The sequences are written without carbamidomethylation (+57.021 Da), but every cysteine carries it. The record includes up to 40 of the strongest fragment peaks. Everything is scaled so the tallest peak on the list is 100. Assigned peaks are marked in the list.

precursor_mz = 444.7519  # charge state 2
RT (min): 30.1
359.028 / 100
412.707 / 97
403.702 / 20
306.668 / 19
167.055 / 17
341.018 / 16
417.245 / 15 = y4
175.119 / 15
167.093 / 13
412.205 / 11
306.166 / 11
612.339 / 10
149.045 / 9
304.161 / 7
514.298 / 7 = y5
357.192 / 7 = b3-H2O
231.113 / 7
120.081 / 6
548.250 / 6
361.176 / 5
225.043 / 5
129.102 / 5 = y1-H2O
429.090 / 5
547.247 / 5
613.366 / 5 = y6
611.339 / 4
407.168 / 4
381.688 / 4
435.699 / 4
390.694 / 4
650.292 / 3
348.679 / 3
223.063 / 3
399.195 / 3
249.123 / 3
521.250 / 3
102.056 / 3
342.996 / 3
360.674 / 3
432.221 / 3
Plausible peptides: {"M[+15.9949]KVPNVGK": "highly likely, 90%"}
Molecular formula: C38H69N11O11S
Calculated mass: 887.4899 Da
Mass error: -0.7 ppm
Backbone bonds with an ion: 3 of 7
Species: Saccharomyces cerevisiae
Neutral mass: 887.489 Da

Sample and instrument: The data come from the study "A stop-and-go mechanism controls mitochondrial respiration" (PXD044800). The sample was prepared from Saccharomyces cerevisiae. The sample: material: mitochondria. For digestion, trypsin was used. What were the spectra measured on? Orbitrap Exploris 480.